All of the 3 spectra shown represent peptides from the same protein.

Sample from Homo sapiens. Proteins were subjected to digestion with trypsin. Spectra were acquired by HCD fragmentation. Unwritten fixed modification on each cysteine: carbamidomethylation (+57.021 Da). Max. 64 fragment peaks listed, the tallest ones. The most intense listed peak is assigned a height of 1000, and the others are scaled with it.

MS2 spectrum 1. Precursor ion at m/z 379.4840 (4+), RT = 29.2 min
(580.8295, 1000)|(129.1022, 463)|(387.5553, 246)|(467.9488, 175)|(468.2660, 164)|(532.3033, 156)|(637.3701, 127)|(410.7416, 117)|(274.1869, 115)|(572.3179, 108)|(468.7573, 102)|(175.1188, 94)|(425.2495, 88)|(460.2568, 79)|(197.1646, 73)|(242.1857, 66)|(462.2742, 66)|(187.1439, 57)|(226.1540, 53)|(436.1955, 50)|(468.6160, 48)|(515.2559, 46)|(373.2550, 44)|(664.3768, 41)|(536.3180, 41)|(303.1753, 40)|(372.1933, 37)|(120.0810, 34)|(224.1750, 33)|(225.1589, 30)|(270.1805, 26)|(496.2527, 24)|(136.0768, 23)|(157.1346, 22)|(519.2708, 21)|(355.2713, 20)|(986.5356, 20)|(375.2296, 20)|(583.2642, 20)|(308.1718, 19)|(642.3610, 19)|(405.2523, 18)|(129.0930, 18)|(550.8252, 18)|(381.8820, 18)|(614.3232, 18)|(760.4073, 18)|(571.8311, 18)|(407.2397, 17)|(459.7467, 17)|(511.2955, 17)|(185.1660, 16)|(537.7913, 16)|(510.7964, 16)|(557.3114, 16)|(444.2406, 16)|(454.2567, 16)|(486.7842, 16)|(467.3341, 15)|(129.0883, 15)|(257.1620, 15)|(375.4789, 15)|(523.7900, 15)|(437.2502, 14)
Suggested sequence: LKLPKDRQYVVR - 99%
Peak assignments: Imm-Y at 136.0768, y1 at 175.1188, b2-H2O at 224.1750, b2-NH3 at 225.1589, internal PK at 226.1540, b2 at 242.1857, y2-NH3 at 257.1620, y2 at 274.1869, b3 at 355.2713, y3 at 373.2550, parent-NH3^4+ at 375.2296, parent-NH3^4+ M+1 at 375.4789, y9^3+ at 387.5553, y6^2+ at 410.7416, y10^3+ at 425.2495, y7-NH3^2+ at 459.7467, internal KLPK at 467.3341, y11^3+ at 467.9488, y8-NH3^2+ at 523.7900, y8^2+ at 532.3033, y4 at 536.3180, b9^2+ at 571.8311, y9-NH3^2+ at 572.3179, y9^2+ at 580.8295, y10^2+ at 637.3701, y5 at 664.3768

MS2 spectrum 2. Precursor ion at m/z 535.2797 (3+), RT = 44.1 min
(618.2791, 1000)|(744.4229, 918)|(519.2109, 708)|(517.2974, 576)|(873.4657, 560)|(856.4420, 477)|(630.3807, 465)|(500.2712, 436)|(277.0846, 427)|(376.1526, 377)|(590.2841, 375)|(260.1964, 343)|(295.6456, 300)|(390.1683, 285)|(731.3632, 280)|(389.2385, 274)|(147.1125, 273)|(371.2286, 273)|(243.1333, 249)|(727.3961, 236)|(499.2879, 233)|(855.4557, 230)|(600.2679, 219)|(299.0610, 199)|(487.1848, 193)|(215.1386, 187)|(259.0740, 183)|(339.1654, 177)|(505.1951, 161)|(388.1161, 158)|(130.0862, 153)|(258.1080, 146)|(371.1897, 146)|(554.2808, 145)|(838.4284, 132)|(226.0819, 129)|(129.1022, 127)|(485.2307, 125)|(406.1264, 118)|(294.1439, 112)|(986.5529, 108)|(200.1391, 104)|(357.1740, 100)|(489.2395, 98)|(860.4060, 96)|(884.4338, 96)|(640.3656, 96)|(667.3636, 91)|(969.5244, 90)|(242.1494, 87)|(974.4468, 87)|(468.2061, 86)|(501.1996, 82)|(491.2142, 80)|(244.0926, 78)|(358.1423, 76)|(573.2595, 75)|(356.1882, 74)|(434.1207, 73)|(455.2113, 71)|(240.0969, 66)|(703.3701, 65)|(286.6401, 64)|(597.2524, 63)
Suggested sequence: LEM(+15.99)EVLENLQELK - 99%
Peak assignments: y1-H2O at 129.1022, y1-NH3 at 130.0862, y1 at 147.1125, a2 at 215.1386, internal EN-H2O at 226.0819, internal QE-H2O at 240.0969, internal LQ at 242.1494, b2 at 243.1333, internal EN at 244.0926, internal QE at 258.1080, internal EM(+15.99)-H2O at 259.0740, y2 at 260.1964, internal EM(+15.99) at 277.0846, internal LEN-H2O at 339.1654, internal LEN at 357.1740, internal M(+15.99)EV-H2O at 358.1423, internal LQE at 371.1897, y3-H2O at 371.2286, internal M(+15.99)EV at 376.1526, internal EM(+15.99)E-H2O at 388.1161, y3 at 389.2385, b3 at 390.1683, internal EM(+15.99)E at 406.1264, b4-CH4SO at 455.2113, internal ENLQ at 485.2307, internal M(+15.99)EVL at 489.2395, a4 at 491.2142, y4-H2O at 499.2879, y4-NH3 at 500.2712, b4-H2O at 501.1996, internal EM(+15.99)EV at 505.1951, y4 at 517.2974, b4 at 519.2109, b5-CH4SO at 554.2808, a5 at 590.2841, b5-H2O at 600.2679, b5 at 618.2791, y5 at 630.3807, b6-CH4SO at 667.3636, a6 at 703.3701, y6-NH3 at 727.3961, b6 at 731.3632, y6 at 744.4229, y7-H2O at 855.4557, y7-NH3 at 856.4420, b7 at 860.4060, y7 at 873.4657, y8-NH3 at 969.5244, b8 at 974.4468, y8 at 986.5529

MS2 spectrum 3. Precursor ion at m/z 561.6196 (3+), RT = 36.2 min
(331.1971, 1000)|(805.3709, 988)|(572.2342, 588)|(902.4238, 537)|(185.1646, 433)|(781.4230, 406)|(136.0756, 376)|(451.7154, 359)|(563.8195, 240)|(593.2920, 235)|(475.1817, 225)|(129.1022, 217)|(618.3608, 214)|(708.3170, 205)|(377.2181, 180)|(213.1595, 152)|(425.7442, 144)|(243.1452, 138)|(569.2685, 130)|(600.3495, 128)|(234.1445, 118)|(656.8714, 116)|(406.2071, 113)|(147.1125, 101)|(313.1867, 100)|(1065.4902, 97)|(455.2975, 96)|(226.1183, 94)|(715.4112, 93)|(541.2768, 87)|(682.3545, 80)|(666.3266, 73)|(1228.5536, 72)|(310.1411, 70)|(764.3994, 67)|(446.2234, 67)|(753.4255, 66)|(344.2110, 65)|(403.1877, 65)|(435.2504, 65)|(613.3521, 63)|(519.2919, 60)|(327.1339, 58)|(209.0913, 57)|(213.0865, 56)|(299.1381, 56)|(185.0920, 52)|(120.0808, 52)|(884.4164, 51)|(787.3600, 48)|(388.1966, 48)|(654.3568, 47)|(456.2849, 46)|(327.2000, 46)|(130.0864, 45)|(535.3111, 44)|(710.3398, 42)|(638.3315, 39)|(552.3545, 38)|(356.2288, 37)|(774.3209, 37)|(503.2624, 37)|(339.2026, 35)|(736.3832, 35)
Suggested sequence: VLNKYYPPDFDPSK - 99%
Peak assignments: Imm-F at 120.0808, y1-H2O at 129.1022, y1-NH3 at 130.0864, Imm-Y at 136.0756, y1 at 147.1125, internal PS at 185.0920, a2 at 185.1646, internal PD at 213.0865, b2 at 213.1595, y2 at 234.1445, internal NK at 243.1452, internal YY-CO at 299.1381, internal PPD at 310.1411, y3-H2O at 313.1867, internal YY at 327.1339, b3 at 327.2000, y3 at 331.1971, internal LNK at 356.2288, y7^2+ at 403.1877, internal NKY at 406.2071, y4 at 446.2234, y8^2+ at 451.7154, b4 at 455.2975, internal PDFD at 475.1817, internal LNKY at 519.2919, internal NKYY at 569.2685, internal PPDFD at 572.2342, y5 at 593.2920, b5-H2O at 600.3495, b5 at 618.3608, y6 at 708.3170, a6 at 753.4255, b6-NH3 at 764.3994, b6 at 781.4230, y7-H2O at 787.3600, y7 at 805.3709, y8-H2O at 884.4164, y8 at 902.4238, y9 at 1065.4902, y10 at 1228.5536

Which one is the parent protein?
Splicing factor YJU2 (YJU2, Q9BW85).

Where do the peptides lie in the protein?
VLNKYYPPDFDPSK (6-19), LKLPKDRQYVVR (23-34), LEMEVLENLQELK (146-158).

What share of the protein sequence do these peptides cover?
The peptides include 39 of the 323 residues of the protein (12%).